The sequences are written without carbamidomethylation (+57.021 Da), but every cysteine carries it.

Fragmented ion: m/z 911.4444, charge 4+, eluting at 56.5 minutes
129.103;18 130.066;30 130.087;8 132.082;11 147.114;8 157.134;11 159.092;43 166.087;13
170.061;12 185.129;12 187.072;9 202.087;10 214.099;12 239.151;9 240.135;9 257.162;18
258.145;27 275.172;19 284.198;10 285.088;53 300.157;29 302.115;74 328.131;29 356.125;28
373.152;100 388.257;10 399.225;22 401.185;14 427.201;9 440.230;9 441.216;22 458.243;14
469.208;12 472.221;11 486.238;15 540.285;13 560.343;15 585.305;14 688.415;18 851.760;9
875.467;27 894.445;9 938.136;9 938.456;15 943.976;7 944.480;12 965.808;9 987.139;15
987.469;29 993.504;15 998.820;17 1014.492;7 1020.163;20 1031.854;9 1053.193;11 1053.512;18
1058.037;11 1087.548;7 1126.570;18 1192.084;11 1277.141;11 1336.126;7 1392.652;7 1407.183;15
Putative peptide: WDALVVM[+15.9949]SGDGLMHEVVNGLMERPDWETAIQK
Estimated confidence: almost certain, 98%
PTMs: oxidation on M7
Monoisotopic mass: 3641.7317 Da
Share of listed intensity explained: 60%
Bond coverage: 18 of 31
Protein match: Sphingosine kinase 1 (SPHK1, Q9NYA1)
Species: Homo sapiens
Measured neutral mass: 3641.748 Da
Residues the ladder does not order: W1-D2, M7-D10, G11-L12, N18-R23, P24-D25, W26-E27, T28-A29
Matched peaks:
129.10  y1-H2O
130.09  y1-NH3
147.11  y1
157.13  int(AL-CO)
159.09  immonium W
185.13  int(AL)
187.07  int(DA)
257.16  y2-H2O
258.15  y2-NH3
275.17  y2
284.20  int(ALV)
300.16  int(DAL)
302.12  b2
373.15  b3
388.26  y3
399.23  int(DALV)
458.24  a4
486.24  b4
560.34  y5
585.31  b5
851.76  y22+++
875.47  y7
894.45  y15++
943.98  y16++
944.48  y16++ M+1
987.14  y26+++
987.47  y26+++ M+1
993.50  y17++
1020.16  y27+++
1058.04  y18++
1087.55  y9
1126.57  y19++
1192.08  y20++
1277.14  y22++

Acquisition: The biological material was derived from Homo sapiens. Cleaved with trypsin. The data were collected using HCD fragmentation.